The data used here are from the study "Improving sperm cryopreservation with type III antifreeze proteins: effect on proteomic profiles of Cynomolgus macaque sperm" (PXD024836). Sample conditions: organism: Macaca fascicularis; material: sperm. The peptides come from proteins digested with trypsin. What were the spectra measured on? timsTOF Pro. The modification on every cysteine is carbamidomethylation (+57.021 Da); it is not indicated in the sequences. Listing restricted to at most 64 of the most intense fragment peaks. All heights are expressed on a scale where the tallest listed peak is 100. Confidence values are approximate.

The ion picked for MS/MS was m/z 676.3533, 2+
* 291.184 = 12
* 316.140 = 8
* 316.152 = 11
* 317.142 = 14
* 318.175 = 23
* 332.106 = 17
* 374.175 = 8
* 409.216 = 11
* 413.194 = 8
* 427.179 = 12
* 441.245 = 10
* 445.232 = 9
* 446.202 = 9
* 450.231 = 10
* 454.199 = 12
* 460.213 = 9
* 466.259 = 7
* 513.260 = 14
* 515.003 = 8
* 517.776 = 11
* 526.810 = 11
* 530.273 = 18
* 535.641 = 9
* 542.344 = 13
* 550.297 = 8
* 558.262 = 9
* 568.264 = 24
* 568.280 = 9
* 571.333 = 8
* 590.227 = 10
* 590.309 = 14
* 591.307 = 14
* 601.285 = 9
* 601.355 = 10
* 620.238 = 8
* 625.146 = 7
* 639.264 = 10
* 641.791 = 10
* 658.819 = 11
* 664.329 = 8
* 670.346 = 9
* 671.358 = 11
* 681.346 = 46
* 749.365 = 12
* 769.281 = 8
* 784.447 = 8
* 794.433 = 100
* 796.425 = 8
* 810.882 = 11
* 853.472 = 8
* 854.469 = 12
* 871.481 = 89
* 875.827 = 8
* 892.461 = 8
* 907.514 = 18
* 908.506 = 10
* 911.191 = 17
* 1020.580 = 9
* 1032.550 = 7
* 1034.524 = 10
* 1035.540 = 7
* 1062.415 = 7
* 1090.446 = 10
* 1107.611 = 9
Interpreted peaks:
- y4, 568.280
- y5, 681.346
- y6, 794.433
- y7, 907.514
- y8, 1020.580
- b3, 332.106
- b5, 558.262
- b6, 671.358
- b7, 784.447
- y5-NH3, 664.329
- b4-H2O, 427.179
- a5, 530.273
Rank 1: TN(+0.98)DLLLLETYR
Confidence: very high
Next best: n/a
Modified residues: deamidation on N2
Chemical formula: C60H98N14O21
Theoretical neutral mass: 1350.7031 Da
Mass error: -8.2 ppm
Bond coverage: 5 of 10
Precursor neutral mass: 1350.692 Da
Order taken from the database: T1-D3, E8-R11